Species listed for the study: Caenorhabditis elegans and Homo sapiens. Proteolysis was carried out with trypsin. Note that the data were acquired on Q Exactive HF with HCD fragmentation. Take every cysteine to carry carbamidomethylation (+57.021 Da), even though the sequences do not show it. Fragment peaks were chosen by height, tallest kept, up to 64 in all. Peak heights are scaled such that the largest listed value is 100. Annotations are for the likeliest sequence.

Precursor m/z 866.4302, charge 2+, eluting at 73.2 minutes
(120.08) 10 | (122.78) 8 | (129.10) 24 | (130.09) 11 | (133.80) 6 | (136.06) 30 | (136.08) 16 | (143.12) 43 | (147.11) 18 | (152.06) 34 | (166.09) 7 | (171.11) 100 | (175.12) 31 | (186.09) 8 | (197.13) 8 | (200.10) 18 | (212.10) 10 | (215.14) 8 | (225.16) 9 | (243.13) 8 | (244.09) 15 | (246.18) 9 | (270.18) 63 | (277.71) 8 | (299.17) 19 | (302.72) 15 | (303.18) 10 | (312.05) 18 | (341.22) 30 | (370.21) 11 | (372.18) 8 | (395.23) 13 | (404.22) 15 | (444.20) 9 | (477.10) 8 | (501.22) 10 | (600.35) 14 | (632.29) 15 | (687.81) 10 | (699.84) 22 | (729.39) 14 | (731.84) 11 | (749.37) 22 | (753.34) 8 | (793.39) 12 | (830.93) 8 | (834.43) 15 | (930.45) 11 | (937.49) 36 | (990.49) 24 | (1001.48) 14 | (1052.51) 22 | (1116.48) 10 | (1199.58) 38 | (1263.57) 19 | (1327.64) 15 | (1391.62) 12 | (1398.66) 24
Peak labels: {"175.12": "y1 +R", "303.18": "y2 +Q", "404.22": "y3 +T", "793.39": "y6 +EM[Oxidation]I", "930.45": "y7 +H", "1001.48": "y8 +A", "1263.57": "y10 +FD", "632.29": "y10^2", "1391.62": "y11 +Q", "731.84": "y12^2 +A", "171.11": "b2 +AV", "270.18": "b3 +V", "341.22": "b4 +A", "600.35": "y5-CH4SO", "729.39": "y6-CH4SO", "937.49": "y8-CH4SO", "1052.51": "y9-CH4SO", "1199.58": "y10-CH4SO", "1327.64": "y11-CH4SO", "687.81": "y11-NH3^2", "699.84": "y12-CH4SO^2", "143.12": "a2", "834.43": "parent-CH4SO^2", "299.17": "internal VAQ", "120.08": "imm(F)"}
Shortlist:
#1 AVVAQFDAHEM[Oxidation]ITQR (confidence 0.99)
Monoisotopic mass: 1730.8410 Da | Mass error: +2.8 ppm | Bond coverage: 10 of 14 | From protein: Mitochondrial prohibitin complex protein 1 (phb-1, Q9BKU4) | Residues whose order the peaks leave open: A1-V2, F6-D7, E10-I12